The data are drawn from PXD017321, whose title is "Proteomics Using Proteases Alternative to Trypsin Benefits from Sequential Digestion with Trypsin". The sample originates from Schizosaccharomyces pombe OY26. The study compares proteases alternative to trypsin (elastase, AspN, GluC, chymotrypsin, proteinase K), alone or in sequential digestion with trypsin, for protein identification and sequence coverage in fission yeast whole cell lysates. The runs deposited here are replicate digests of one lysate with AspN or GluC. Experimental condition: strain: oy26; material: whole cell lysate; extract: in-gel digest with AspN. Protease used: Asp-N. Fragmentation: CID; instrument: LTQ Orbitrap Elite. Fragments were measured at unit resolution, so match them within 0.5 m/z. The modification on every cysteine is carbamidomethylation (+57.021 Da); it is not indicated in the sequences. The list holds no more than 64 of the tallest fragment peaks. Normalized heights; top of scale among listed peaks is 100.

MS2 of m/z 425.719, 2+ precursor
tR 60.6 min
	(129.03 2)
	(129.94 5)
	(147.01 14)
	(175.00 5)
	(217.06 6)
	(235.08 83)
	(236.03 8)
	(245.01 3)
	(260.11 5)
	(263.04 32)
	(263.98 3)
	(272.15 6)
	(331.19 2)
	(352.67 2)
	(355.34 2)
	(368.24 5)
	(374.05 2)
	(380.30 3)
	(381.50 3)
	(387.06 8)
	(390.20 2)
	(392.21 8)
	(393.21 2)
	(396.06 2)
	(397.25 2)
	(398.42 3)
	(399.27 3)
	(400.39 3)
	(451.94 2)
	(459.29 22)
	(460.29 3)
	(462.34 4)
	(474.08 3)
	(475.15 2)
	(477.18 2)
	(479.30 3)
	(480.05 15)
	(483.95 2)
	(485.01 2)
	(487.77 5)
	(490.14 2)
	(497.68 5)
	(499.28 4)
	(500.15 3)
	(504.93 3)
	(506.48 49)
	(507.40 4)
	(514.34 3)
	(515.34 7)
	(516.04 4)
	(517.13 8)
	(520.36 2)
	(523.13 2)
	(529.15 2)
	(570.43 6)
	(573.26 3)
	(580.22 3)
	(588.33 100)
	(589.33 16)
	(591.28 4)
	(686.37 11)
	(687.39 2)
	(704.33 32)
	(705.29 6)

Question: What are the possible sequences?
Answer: DFEKALQ, 0.99

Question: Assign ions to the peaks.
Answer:
y1: 147.01
y2: 260.11
y3: 331.19
y4: 459.29
y5: 588.33
b2: 263.04
b3: 392.21
b5: 591.28
b6: 704.33
y1-H2O: 129.03
b2-H2O: 245.01
b3-H2O: 374.05
b5-H2O: 573.26
b6-H2O: 686.37
a2: 235.08
b3 iso1: 393.21
y4 iso1: 460.29
y5 iso1: 589.33
b6 iso1: 705.29

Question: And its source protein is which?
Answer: Probable 26S proteasome regulatory subunit rpn6 (rpn6, Q9P7S2), residues 299 to 305.

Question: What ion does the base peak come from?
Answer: The m/z 588.33 peak is y5, meaning the last 5 residues (EKALQ), charge 1+.

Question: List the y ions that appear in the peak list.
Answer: y1, y2, y3, y4 and y5.

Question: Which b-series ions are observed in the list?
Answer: b2, b3, b5 and b6.